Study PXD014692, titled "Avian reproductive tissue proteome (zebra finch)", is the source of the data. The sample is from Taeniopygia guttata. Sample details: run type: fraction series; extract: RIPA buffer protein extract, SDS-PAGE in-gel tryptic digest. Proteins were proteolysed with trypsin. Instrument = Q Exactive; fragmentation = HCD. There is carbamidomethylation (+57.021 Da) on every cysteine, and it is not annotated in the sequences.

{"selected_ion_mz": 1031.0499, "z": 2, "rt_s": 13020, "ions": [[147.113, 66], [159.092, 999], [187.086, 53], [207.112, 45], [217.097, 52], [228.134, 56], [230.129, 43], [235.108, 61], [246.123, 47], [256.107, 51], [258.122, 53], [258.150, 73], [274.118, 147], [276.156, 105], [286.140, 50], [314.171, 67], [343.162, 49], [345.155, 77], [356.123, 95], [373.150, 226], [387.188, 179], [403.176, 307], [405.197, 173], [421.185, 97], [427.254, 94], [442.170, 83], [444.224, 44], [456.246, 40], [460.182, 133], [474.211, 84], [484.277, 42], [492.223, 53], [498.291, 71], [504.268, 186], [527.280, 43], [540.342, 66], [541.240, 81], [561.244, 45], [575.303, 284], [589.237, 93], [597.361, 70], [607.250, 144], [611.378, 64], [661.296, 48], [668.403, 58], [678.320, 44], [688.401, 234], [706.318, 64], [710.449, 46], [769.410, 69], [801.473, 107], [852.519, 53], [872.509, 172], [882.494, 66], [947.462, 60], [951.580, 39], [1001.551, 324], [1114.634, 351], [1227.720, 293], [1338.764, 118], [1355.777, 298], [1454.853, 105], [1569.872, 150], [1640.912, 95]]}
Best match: FSWADVQLIEAILAVEEK - 99%
Modifications: none
Bonds covered: 15 of 17
Neutral mass: 2060.085 Da
Peak identities:
147.11 y1
276.16 y2
405.20 y3
504.27 y4
575.30 y5
801.47 y7
872.51 y8
1001.55 y9
1114.63 y10
1227.72 y11
1355.78 y12
1454.85 y13
1569.87 y14
1640.91 y15
235.11 b2
421.19 b3
492.22 b4
607.25 b5
706.32 b6
947.46 b8
387.19 y3-H2O
1338.76 y12-NH3
217.10 b2-H2O
403.18 b3-H2O
474.21 b4-H2O
589.24 b5-H2O
207.11 a2
678.32 a6
228.13 int VQ
230.13 int WA-CO
246.12 int SW-CO
256.11 int SW-H2O
258.12 int WA
274.12 int SW
286.14 int ADV
314.17 int IEA
343.16 int DVQ
345.16 int SWA
373.15 int WAD
427.25 int LIEA
456.25 int DVQL
460.18 int SWAD
484.28 int QLIE
159.09 imm. W